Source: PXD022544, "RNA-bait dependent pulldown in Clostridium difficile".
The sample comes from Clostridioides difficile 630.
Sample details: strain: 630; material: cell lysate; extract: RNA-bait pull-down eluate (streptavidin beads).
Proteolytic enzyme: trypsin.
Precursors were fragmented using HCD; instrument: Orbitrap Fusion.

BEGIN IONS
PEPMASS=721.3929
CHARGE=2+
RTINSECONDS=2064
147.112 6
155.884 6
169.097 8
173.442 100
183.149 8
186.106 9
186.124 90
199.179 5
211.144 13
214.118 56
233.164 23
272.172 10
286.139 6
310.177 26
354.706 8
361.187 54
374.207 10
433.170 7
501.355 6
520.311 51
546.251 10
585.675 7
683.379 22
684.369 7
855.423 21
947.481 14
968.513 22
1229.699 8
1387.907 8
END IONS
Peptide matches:
1) NVFIIGDYPIYK, near certain
PTMs: none
Molecular formula: C71H104N14O18
Theoretical neutral mass: 1440.7653 Da
Share of listed intensity explained: 63%
Bonds covered: 8 of 11
From protein: Uncharacterized protein (CD630_31480, Q184Y4)
Neutral mass: 1440.771 Da
Residues the ladder does not order: N1-V2, G6-D7, P9-I10
Fragment ions: 186.124: a2 | 214.118: b2 | 361.187: b3 | 520.311: y4 | 310.177: y2 | 968.513: y8 | 683.379: y5 | 855.423: y7 | 211.144: int PI | 374.207: int YPI | 183.149: int PI-CO | 433.170: int GDYP | 286.139: int IGD | 147.112: y1